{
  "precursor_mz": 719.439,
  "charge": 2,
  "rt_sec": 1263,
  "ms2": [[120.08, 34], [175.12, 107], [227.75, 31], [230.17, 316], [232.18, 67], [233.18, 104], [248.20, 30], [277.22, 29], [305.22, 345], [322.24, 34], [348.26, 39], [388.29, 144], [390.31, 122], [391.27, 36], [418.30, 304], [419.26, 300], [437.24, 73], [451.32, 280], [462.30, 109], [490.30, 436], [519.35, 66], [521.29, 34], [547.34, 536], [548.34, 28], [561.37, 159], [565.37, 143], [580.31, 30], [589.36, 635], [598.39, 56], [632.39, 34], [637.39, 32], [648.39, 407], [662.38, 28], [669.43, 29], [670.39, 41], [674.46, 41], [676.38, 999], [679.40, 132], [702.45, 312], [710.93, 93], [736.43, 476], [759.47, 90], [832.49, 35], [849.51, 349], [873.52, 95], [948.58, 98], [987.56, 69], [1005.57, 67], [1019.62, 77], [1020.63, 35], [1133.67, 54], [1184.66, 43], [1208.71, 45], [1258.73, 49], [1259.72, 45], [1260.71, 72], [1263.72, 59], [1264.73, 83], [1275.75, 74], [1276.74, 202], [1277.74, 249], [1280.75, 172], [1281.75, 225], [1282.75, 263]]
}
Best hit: [TMTpro]-NAVIGNNK[TMTpro]
Posterior probability: 99%
Mods: a TMTpro tag on the N-terminus and a TMTpro tag on K8
Molecular formula: C50[13C]14H110N14[15N]4O18
Calculated monoisotopic mass: 1436.8597 Da
Backbone bonds with an ion: 7 of 7
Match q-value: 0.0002
Organism: Homo sapiens
Measured neutral mass: 1436.863 Da
Residues whose order the peaks leave open: none
Peaks accounted for: tag ion = 305.22, a1 = 391.27, b1 = 419.26, y1 = 451.32, a2 = 462.30, b2 = 490.30, y2-NH3 = 548.34, a3 = 561.37, y2 = 565.37, b3 = 589.36, y3-NH3 = 662.38, a4 = 674.46, y3 = 679.40, b4 = 702.45, precursor-NH3++ = 710.93, y4 = 736.43, b5 = 759.47, y5-NH3 = 832.49, y5 = 849.51, b6 = 873.52, y6 = 948.58, b7 = 987.56, y7 = 1019.62

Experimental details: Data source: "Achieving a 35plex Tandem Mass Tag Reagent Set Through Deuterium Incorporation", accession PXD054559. Sample source (organism): Homo sapiens. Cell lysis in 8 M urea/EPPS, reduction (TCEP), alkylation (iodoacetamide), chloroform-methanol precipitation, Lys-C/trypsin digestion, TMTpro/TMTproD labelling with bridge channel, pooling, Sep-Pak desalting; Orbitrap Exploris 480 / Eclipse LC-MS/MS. Sample conditions: material: cells. Proteins were proteolysed with trypsin. Fragmentation mode: HCD.